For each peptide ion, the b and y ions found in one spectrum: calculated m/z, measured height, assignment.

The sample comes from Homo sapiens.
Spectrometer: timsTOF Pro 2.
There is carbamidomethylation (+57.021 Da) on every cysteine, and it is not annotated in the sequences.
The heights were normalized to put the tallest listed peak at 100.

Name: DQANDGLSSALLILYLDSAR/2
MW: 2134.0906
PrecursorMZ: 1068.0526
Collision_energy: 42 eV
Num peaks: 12
544.200 50 b5+
561.299 100 y5+
714.305 21 b7+
724.362 96 y6+
801.337 62 b8+
837.446 23 y7+
888.369 48 b9+
959.406 23 b10+
1063.615 45 y9+
1176.699 10 y10+
1185.575 28 b12+
1421.800 51 y13+

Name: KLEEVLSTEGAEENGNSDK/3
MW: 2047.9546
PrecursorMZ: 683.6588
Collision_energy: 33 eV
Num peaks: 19
349.172 88 y3+
356.716 100 b6++
500.271 34 b4+
515.277 90 b9++
520.236 43 y5+
543.787 86 b10++
599.340 65 b5+
634.279 82 y6+
712.424 42 b6+
763.322 36 y7+
799.456 59 b7+
892.364 32 y8+
900.504 39 b8+
963.401 28 y9+
1020.423 43 y10+
1029.546 73 b9+
1086.568 62 b10+
1149.465 72 y11+
1157.605 31 b11+

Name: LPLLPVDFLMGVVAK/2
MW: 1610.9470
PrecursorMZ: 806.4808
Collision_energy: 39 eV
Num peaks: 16
211.144 49 b2+
218.150 44 y2+
317.218 88 y3+
324.228 96 b3+
437.312 100 b4+
473.308 95 y5+
604.349 85 y6+
633.433 57 b6+
864.501 58 y8+
895.529 49 b8+
979.528 58 y9+
1078.597 62 y10+
1139.653 13 b10+
1175.649 75 y11+
1288.733 26 y12+
1401.817 46 y13+

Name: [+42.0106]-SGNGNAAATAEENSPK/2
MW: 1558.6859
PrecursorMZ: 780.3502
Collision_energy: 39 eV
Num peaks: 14
358.136 100 b4+
472.179 69 b5+
543.216 85 b6+
574.283 29 y5+
614.253 60 b7+
685.290 58 b8+
703.326 63 y6+
774.363 52 y7+
786.338 40 b9+
875.411 62 y8+
946.448 54 y9+
1017.485 55 y10+
1088.522 57 y11+
1259.586 35 y13+

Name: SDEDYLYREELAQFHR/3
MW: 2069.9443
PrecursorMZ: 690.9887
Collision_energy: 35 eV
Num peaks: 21
332.109 32 b3+
386.217 52 y6++
447.136 37 b4+
459.246 43 y3+
521.727 31 b8++
587.305 47 y4+
593.310 49 y9++
610.199 57 b5+
658.342 62 y5+
674.841 100 y10++
707.312 32 b11++
723.283 13 b6+
731.383 78 y11++
771.426 22 y6+
812.915 38 y12++
870.429 31 y13++
900.469 9 y7+
934.950 33 y14++
992.463 58 y15++
1042.448 23 b8+
1300.533 45 b10+

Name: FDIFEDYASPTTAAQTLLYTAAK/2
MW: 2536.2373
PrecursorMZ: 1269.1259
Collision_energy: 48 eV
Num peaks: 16
376.187 60 b3+
390.235 64 y4+
553.298 55 y5+
652.298 100 b5+
666.382 11 y6+
767.325 37 b6+
880.514 39 y8+
1001.425 53 b8+
1008.572 36 y9+
1079.609 70 y10+
1088.457 80 b9+
1251.694 28 y12+
1449.795 46 y14+
1458.642 29 b13+
1529.679 14 b14+
1536.827 11 y15+

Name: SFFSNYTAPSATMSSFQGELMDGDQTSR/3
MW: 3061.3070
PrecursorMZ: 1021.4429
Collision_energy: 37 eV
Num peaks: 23
363.199 81 y3+
491.257 53 y4+
583.251 26 b5+
604.764 7 y11++
663.306 55 y6+
746.314 16 b6+
778.333 15 y7+
847.362 18 b7+
894.880 36 y16++
909.373 29 y8+
918.399 46 b8+
945.404 50 y17++
1015.452 36 b9+
1022.457 10 y9+
1024.438 41 y19++
1072.965 36 y20++
1151.500 100 y10+
1208.521 33 y11+
1240.539 45 y23++
1297.560 56 y24++
1336.580 25 y12+
1414.611 16 y26++
1657.712 36 y15+

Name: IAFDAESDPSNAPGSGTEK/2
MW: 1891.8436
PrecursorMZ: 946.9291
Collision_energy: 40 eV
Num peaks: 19
377.203 17 y3+
434.225 62 y4+
447.224 52 b4+
518.261 62 b5+
521.257 45 y5+
578.278 46 y6+
647.304 100 b6+
675.331 56 y7+
734.336 36 b7+
746.368 50 y8+
849.362 45 b8+
860.411 62 y9+
947.443 54 y10+
1044.496 65 y11+
1159.523 19 y12+
1218.527 18 b12+
1246.555 28 y13+
1315.580 36 b13+
1375.597 30 y14+

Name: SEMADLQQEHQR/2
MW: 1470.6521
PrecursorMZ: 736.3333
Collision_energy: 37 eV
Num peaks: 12
303.178 100 y2+
348.122 40 b3+
440.236 70 y3+
534.186 56 b5+
569.279 56 y4+
647.271 30 b6+
697.338 66 y5+
825.396 68 y6+
938.480 72 y7+
1053.507 21 y8+
1124.544 19 y9+
1255.585 8 y10+

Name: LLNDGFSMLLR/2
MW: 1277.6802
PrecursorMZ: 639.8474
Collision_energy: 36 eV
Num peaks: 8
532.328 87 y4+
619.360 52 y5+
766.428 100 y6+
823.449 85 y7+
878.408 62 b8+
938.476 56 y8+
1052.519 96 y9+
1165.603 54 y10+

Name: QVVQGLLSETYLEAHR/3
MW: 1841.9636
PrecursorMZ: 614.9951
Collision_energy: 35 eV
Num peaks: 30
228.134 20 b2+
312.178 34 y2+
313.174 9 y5++
327.203 14 b3+
383.215 42 y3+
394.706 18 y6++
445.230 21 y7++
455.261 27 b4+
509.751 18 y8++
512.258 54 y4+
512.283 12 b5+
553.267 26 y9++
609.809 13 y10++
625.342 43 y5+
625.367 35 b6+
666.351 5 y11++
694.862 10 y12++
738.451 16 b7+
758.891 10 y13++
788.405 100 y6+
808.426 15 y14++
825.483 23 b8+
889.453 58 y7+
954.525 7 b9+
1018.495 13 y8+
1105.527 39 y9+
1218.611 21 y10+
1218.636 13 b11+
1331.695 9 y11+
1388.717 6 y12+

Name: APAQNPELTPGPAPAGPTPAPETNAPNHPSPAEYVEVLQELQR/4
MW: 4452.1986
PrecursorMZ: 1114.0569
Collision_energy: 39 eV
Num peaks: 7
482.236 78 b5+
673.363 34 y5+
821.415 68 b8+
922.463 62 b9+
1076.537 18 b11+
1244.627 53 b13+
1393.691 100 y25++